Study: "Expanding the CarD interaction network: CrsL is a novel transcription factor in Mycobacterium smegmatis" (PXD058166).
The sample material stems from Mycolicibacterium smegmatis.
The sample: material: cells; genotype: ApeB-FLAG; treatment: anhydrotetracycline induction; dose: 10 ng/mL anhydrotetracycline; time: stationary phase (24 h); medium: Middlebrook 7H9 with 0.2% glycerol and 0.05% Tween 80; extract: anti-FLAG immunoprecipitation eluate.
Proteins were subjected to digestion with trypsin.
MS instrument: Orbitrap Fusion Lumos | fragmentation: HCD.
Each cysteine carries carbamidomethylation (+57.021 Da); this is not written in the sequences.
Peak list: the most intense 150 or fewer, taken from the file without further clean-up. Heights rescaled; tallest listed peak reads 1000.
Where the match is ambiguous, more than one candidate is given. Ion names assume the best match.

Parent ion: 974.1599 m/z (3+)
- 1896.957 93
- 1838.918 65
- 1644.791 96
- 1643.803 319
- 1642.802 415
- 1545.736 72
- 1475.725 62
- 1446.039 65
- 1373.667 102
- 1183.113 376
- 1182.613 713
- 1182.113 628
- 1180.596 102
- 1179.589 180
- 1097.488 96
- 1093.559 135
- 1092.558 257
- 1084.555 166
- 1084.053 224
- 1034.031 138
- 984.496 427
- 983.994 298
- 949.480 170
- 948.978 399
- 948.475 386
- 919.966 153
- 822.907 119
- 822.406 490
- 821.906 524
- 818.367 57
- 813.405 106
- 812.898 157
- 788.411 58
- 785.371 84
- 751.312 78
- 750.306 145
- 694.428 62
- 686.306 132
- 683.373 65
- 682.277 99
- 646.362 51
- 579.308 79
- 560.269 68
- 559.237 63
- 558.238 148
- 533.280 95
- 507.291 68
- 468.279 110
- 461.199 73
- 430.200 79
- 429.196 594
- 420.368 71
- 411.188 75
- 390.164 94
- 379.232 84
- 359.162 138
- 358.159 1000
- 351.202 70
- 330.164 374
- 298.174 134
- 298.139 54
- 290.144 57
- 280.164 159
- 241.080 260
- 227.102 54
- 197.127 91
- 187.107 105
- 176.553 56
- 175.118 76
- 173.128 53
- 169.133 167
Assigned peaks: y1 +R at 175.118; y4 +AWT at 533.280; y5 +L at 646.362; y8 +PWY at 1092.558; y11 +GHS at 1373.667; y14 +PAT at 1642.802; y14 2+ at 821.906; y16 +PV at 1838.918; y16 2+ at 919.966; y17 2+ +G at 948.475; y18 2+ +A at 983.994; y20 2+ +TV at 1084.053; y22 2+ +PV at 1182.113; b3 +[Acetyl]-TDV at 358.159; b4 +A at 429.196; b5 +E at 558.238; b12 at 1179.589; y14-H2O 2+ at 812.898; b2-H2O at 241.080; b4-H2O at 411.188; a3 at 330.164; PV-CO internal at 169.133; PV internal at 197.127; EP internal at 227.102; PVT-H2O internal at 280.164; AEP internal at 298.139; PVT internal at 298.174; GPVP internal at 351.202; PVTVA internal at 468.279; b3 M+1 at 359.162; b4 M+1 at 430.200; b5 M+1 at 559.237; y14-H2O 2+ M+1 at 813.405; y14 2+ M+1 at 822.406; y14 2+ M+2 at 822.907; y17 2+ M+1 at 948.978; y17 2+ M+2 at 949.480; y18 2+ M+1 at 984.496; y20 2+ M+1 at 1084.555; y8 M+1 at 1093.559; b12 M+1 at 1180.596; y22 2+ M+1 at 1182.613; y22 2+ M+2 at 1183.113; y14 M+1 at 1643.803
Candidate peptides:
- [Acetyl]-TDVAEPVTVAGPVPATGHSPWYLAWTR (confident)
Modified residues: acetylation on the N-terminus | Theoretical neutral mass: 2919.4555 Da | Error: +0.8 ppm | Share of listed intensity explained: 83% | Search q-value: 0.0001 | From protein: Binding-protein-dependent transport systems inner membrane component (MSMEI_0626, I7FWQ8) | Organism: Mycolicibacterium smegmatis | Neutral mass: 2919.458 Da